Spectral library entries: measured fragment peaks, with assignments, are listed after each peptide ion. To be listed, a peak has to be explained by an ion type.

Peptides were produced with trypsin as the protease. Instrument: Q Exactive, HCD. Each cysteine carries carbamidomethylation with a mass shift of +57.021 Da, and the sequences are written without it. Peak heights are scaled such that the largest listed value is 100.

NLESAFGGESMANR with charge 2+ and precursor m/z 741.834
120.0810 27.2 immonium F
175.1188 33.6 y1
186.0865 9.5 int. AN
200.1391 97.8 a2
211.1076 12.1 b2-NH3
226.0824 9.8 int. GGE-H2O
228.1341 90.2 b2
244.0920 18.5 int. GGE
340.1490 10.6 b3-NH3
357.1764 43.6 b3
360.1975 10.9 y3
497.2339 19.9 b5-H2O
515.2497 10.0 b5
578.2694 20.6 y5
764.3349 26.4 y7
821.3544 100.0 y8
968.4233 91.5 y9
1039.4624 35.9 y10
1126.4934 79.6 y11
1255.5355 52.5 y12
Probability: 99%

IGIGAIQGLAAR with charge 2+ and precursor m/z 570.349
84.0449 5.4 immonium Q-NH3
86.0970 100.0 immonium L/I
101.0715 4.7 immonium Q
143.1177 10.9 a2
171.1125 13.6 b2
175.1199 11.4 y1
228.1341 9.0 int. GIG
242.1491 6.4 int. IQ
284.1969 2.5 b3
299.1715 11.7 int. IQG
317.1923 3.7 y3
341.2173 4.7 b4
384.2599 5.2 a5
412.2501 6.0 b5
485.2942 3.5 y10²⁺
487.2984 14.5 y5
561.3461 3.8 parent-H2O²⁺
598.3339 2.8 y6-NH3
615.3572 23.3 y6
728.4413 14.8 y7
799.4796 7.3 y8
856.4994 33.1 y9
1026.6111 8.1 y11
Probability: 99%